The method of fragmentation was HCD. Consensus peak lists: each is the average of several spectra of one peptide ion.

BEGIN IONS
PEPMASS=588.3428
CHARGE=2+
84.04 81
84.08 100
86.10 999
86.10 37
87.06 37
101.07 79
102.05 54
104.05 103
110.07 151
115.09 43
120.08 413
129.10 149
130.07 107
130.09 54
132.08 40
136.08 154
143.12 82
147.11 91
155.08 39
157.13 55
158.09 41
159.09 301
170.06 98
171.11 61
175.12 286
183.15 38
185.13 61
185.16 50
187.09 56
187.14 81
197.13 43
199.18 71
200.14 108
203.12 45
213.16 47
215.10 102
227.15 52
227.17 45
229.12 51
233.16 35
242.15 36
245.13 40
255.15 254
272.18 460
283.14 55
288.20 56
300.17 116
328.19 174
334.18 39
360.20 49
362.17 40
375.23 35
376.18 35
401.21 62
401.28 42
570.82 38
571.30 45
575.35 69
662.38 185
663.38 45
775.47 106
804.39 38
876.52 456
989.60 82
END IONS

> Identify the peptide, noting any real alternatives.
WLTLSSILSR
How sure: 99%

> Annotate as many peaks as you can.
  86.10 imm. L/I
  158.09 y_1-17
  159.09 imm. W
  175.12 y_1
  199.18 internal-IL-28
  227.17 internal-IL
  245.13 y_2-17
  272.18 a_2
  300.17 b_2
  375.23 y_3
  401.21 b_3
  575.35 y_5
  662.38 y_6
  775.47 y_7
  876.52 y_8
  989.60 y_9

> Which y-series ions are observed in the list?
y1, y3, y5, y6, y7, y8 and y9.

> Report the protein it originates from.
Putative O-antigen transporter (rfbX, P37746), residues 146 to 155.

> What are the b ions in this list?
b2 and b3.

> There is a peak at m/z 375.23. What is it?
Peak at m/z 375.23, assigned y_3: the last 3 residues (LSR), charge 1+.